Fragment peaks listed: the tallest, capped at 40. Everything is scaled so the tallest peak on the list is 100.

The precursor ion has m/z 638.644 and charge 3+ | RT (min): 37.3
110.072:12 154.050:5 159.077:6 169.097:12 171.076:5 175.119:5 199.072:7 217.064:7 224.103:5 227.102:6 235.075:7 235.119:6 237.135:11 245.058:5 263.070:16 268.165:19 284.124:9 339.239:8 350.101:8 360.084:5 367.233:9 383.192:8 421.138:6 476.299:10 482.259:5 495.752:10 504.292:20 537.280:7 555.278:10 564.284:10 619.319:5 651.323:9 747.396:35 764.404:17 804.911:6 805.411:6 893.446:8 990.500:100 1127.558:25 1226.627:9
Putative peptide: ASM[Oxidation]DPAVVHPELNGAAYR
How sure: 99%
Molecular formula: C82H128N24O27S
Intensity explained: 87%
Backbone bonds with an ion: 11 of 17
From protein: C-terminal-binding protein 1 (CTBP1, Q13363)
Order not fixed by the main ion series: A1-S2, P5-V7, G14-Y17
Assigned peaks: y1 175.12, y5 537.28, y6 651.32, y7 764.40, y8 893.45, y9 990.50, y9^2+ 495.75, y10 1127.56, y10^2+ 564.28, y11 1226.63, y14^2+ 747.40, y15^2+ 804.91, b2 159.08, b4 421.14, y10-H2O^2+ 555.28, int. PA 169.10, int. SM[Oxidation]-H2O 217.06, int. PE 227.10, int. SM[Oxidation] 235.08, int. HP 235.12, int. VH 237.14, int. M[Oxidation]D 263.07, int. PAV 268.17, int. DPA 284.12, int. SM[Oxidation]D 350.10, int. PAVV 367.23, int. DPAV 383.19, int. PAVVH 504.29, immonium H 110.07, y15^2+ iso1 805.41

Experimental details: Sample species: Homo sapiens. Ion dissociation was performed by HCD.